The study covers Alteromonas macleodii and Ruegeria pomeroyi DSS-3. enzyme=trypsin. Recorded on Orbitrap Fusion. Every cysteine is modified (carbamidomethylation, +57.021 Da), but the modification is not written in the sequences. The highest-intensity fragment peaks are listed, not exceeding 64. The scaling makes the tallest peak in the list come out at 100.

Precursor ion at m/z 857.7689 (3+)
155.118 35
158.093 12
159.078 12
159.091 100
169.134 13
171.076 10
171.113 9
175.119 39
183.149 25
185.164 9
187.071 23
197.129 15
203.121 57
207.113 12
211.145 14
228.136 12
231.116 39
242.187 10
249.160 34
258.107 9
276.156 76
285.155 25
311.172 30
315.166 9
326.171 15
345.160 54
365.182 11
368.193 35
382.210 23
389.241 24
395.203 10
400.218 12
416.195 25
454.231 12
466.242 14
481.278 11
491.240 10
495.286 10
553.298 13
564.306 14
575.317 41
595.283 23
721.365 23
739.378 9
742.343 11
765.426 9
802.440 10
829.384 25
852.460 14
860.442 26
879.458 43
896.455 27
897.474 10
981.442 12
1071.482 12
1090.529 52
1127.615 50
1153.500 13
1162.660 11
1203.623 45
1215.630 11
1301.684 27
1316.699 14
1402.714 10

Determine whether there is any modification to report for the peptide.
None.

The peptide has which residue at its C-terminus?
E = glutamate.

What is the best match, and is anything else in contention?
VMNAPVNGIWSTSSPLDQVWLKE
How sure: confident

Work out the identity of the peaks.
159.091	immonium W
276.156	y2
203.121	a2
345.160	b3
1127.615	y9
1203.623	b22-H2O^2
575.317	y4
231.116	b2
368.193	internal PVNG
311.172	internal PVN
1301.684	y11
896.455	b9
183.149	internal PL-CO
416.195	b4
285.155	internal NGI
389.241	y3
595.283	b6-NH3
382.210	internal NAPV
326.171	internal PLD
197.129	internal PV
211.145	internal PL
564.306	y9^2
553.298	internal PLDQV
169.134	internal PV-CO
454.231	internal PLDQ
228.136	internal QV
481.278	internal PVNGI
1402.714	y12
802.440	y6
242.187	internal LK
171.113	internal GI
739.378	internal PLDQVW

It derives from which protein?
N-acetyltaurine ABC transporter, periplasmic binding protein (naaA, Q5LVP0, Ruegeria pomeroyi), residues 502 to 524.